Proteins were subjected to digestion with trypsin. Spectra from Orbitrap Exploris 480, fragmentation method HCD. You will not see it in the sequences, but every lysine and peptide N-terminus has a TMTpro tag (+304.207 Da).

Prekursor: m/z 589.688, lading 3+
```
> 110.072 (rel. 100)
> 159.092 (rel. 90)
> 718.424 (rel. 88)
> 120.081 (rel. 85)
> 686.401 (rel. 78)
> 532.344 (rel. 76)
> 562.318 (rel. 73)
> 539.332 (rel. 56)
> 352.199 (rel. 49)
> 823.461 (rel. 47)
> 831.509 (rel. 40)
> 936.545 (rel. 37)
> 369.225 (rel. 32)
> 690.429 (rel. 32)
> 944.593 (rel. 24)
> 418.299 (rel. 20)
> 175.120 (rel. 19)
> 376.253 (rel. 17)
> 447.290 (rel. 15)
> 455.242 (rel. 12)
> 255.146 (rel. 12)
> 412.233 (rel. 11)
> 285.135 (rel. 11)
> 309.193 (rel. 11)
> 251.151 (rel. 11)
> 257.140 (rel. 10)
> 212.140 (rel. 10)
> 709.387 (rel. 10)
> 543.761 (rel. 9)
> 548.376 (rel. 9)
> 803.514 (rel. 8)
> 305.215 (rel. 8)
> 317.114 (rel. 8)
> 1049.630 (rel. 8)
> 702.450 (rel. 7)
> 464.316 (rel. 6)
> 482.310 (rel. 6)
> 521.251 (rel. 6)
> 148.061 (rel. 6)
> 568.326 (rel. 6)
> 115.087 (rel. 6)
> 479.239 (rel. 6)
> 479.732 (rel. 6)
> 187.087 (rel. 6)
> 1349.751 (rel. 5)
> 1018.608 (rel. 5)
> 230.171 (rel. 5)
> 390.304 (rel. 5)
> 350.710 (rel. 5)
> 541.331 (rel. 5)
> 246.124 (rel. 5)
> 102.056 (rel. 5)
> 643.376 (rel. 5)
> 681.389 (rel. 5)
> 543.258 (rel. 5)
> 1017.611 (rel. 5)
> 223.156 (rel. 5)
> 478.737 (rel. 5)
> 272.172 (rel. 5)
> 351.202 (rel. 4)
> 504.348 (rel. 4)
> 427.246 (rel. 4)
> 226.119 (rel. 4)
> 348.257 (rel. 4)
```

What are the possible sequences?
LNWILHFGLPPR (very strong)

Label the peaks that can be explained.
imm(H) (110.07); imm(F) (120.08); imm(W) (159.09); y1 (175.12); int(LH-CO) (223.16); int(LH) (251.15); y2-NH3 (255.15); int(HF-CO) (257.14); y2 (272.17); int(HF) (285.14); intact tag (305.22); y3-NH3 (352.20); y3 (369.23); a1 (390.30); y7 2+ (412.23); b1 (418.30); int(LHFG) (455.24); y4 (482.31); a2 (504.35); b2 (532.34); y5 (539.33); b6 2+ (541.33); b8 2+ (643.38); y6 (686.40); a3 (690.43); b3 (718.42); a4 (803.51); y7 (823.46); b4 (831.51); y8 (936.55); b5 (944.59); y9 (1049.63); y11 (1349.75)

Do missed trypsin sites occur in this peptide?
None.